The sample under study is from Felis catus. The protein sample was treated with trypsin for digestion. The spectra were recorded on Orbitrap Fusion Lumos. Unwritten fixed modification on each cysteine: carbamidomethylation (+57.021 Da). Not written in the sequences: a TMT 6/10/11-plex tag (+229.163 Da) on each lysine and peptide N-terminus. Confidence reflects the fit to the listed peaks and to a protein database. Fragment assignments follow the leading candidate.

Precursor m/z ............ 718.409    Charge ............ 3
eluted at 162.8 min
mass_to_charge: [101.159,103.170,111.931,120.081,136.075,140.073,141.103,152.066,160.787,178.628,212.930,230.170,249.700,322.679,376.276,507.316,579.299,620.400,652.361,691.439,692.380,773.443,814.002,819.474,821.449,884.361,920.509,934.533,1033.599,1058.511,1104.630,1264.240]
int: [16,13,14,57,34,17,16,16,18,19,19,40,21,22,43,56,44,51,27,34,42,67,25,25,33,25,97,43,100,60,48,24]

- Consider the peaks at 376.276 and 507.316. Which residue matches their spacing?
  The match is methionine (M): gap 131.040, residue mass 131.040.

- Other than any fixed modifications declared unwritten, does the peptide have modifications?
  Yes, the following: deamidation on N5.

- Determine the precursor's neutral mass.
  The value is 2152.205 Da, the product of (m/z − 1.00728) and 3.

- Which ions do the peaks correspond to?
  376.276: y1 | 507.316: y2 | 620.400: y3 | 691.439: y4 | 773.443: b5 | 920.509: b6 | 1033.599: b7 | 1104.630: b8 | 120.081: immonium F | 230.170: cleaved tag

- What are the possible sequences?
  1. ILMAN(+0.98)FLAQTEALMK, high

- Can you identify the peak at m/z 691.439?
  The ion y4 accounts for m/z 691.439: the last 4 residues (ALMK), charge 1+.

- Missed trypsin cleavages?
  None.

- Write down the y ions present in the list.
  y1, y2, y3 and y4.

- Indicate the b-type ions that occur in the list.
  b5, b6, b7 and b8.